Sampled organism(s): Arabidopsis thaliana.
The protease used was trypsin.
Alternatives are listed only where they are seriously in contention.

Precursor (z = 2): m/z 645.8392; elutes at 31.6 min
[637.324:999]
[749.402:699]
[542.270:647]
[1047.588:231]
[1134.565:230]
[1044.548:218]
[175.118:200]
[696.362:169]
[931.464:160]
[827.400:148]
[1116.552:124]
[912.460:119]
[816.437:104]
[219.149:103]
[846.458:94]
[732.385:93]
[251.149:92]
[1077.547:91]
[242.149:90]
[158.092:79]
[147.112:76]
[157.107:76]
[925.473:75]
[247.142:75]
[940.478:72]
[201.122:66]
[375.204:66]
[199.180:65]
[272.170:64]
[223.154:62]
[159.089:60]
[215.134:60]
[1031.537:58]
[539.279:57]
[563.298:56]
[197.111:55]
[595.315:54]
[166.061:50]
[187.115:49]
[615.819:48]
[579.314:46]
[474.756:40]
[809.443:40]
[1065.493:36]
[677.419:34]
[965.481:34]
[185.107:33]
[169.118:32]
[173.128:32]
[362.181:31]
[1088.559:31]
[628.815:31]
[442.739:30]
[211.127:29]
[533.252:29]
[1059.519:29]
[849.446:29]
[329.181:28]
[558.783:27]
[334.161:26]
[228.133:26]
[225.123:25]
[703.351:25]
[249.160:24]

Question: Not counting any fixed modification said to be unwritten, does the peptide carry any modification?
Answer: No, none.

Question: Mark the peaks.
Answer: {"y1+": 175.118, "y4+": 542.270, "y7+": 827.400, "y8+": 940.478, "y9+": 1077.547, "y9++": 539.279, "y10+": 1134.565, "b7+": 749.402, "b7++": 375.204, "b8+": 912.460, "b10+": 1116.552, "b10++": 558.783, "y1-H2O+": 157.107, "y1-NH3+": 158.092, "y3-NH3+": 362.181, "b3-NH3+": 334.161, "a10+": 1088.559, "parent-NH3++": 637.324, "HI-CO internal": 223.154, "HI internal": 251.149}

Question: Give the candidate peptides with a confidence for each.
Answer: RGHIGLDYFGR
Confidence in the match: confident

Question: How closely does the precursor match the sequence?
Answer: The theoretical value, m/z 645.8387, yields a relative error of +0.7 ppm.

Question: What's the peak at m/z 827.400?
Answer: The ion observed at m/z 827.400 is y7+. It represents the last 7 residues (GLDYFGR), charge 1+.

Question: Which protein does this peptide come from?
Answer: Probable alpha,alpha-trehalose-phosphate synthase [UDP-forming] 8 (TPS8, Q0WUI9), residues 283 to 293 (not unique: other genes encoding it, 5).